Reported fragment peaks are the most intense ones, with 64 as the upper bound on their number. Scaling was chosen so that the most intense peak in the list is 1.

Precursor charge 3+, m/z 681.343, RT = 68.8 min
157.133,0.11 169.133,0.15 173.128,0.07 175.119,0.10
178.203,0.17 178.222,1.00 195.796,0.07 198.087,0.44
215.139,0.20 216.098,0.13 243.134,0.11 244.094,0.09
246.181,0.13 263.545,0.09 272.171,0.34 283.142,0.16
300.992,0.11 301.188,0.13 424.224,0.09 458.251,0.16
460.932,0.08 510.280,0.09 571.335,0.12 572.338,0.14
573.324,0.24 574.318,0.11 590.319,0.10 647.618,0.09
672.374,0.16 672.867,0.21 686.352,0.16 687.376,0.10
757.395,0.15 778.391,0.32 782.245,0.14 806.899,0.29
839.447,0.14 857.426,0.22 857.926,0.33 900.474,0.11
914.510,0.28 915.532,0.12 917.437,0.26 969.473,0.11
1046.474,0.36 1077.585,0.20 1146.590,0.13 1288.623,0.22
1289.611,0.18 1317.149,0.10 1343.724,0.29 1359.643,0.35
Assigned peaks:
mz,ion
175.119,y1 +R
272.171,y2 +P
458.251,y3 +W
571.335,y4 +L
686.352,y5 +D
757.395,y6 +A
917.437,y7 +C[+57.0215]
1046.474,y8 +E
1288.623,y9 +K[+114.0429]
1359.643,y10 +A
778.391,y12(2+) +PV
806.899,y13(2+) +G
857.426,y14(2+) +T
216.098,b3 +GSA
198.087,b3-H2O
857.926,y14(2+) iso1
Interpretation: GSAITGPVAK[+114.0429]EC[+57.0215]ADLWPR (prob. 99%)
PTMs: a diglycine remnant of ubiquitin on K10 and carbamidomethylation on C12
Formula: C88H140N26O28S
Monoisotopic mass: 2041.0051 Da
Bonds covered: 14 of 17
From protein: Large ribosomal subunit protein uL14 (RPL23, P62829)
Taxon: Homo sapiens
Neutral mass: 2041.007 Da
Order taken from the database: G1-A3, P7-V8

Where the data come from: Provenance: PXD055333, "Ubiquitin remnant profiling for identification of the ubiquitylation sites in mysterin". Species of origin: Homo sapiens. Sample conditions: strain: HEK293T; material: cells; genotype: mysterin RING finger mutant (H4014N) overexpression; extract: K-ε-GG ubiquitin remnant peptide enrichment. The peptides result from digestion with trypsin. Instrument and fragmentation method: Orbitrap Fusion Lumos, HCD.